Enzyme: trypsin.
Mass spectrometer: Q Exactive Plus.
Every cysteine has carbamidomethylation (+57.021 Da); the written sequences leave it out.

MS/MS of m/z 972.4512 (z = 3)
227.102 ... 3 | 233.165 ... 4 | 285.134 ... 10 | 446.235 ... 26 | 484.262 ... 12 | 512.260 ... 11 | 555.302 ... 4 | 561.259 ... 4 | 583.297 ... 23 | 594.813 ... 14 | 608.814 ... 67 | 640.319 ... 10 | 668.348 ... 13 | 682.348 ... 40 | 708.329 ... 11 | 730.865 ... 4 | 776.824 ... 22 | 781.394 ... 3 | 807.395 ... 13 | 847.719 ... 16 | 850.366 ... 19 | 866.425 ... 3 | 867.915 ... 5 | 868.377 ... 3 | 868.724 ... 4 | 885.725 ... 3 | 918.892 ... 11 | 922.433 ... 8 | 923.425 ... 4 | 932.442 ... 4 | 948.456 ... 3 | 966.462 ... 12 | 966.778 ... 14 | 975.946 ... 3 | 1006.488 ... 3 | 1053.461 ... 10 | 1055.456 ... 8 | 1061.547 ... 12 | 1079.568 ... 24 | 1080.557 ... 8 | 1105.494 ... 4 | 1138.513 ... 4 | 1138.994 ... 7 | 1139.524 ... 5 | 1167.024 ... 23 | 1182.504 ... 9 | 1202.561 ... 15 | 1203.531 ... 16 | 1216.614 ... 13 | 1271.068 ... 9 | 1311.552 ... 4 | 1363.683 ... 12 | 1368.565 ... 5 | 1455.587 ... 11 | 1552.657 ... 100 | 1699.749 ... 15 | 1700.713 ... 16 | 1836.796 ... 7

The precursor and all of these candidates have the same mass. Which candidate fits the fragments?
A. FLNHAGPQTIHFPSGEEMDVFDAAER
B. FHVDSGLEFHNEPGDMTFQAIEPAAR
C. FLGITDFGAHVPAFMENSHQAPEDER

Best fit: A
Tally of matched b and y ions: 30 for A, 1 for B and 2 for C.

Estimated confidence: 0.99
Ion assignments:
- 233.165: a2
- 285.134: int. HF
- 446.235: y4
- 484.262: a4
- 512.260: b4
- 555.302: a5
- 561.259: y5
- 583.297: b5
- 608.814: b11++
- 640.319: b6
- 682.348: b12++
- 708.329: y6
- 730.865: b13++
- 776.824: y14++
- 807.395: y7
- 847.719: y23+++
- 850.366: y15++
- 885.725: y24+++
- 918.892: y16++
- 922.433: y8
- 923.425: b17-NH3++
- 948.456: b9-H2O
- 966.462: b9
- 966.778: precursor-NH3+++
- 1053.461: y9
- 1061.547: b10-H2O
- 1079.568: b10
- 1138.513: y20++
- 1167.024: y21++
- 1182.504: y10
- 1202.561: y22++
- 1216.614: b11
- 1271.068: b23++
- 1311.552: y11
- 1363.683: b12
- 1368.565: y12
- 1455.587: y13
- 1552.657: y14
- 1699.749: y15
- 1836.796: y16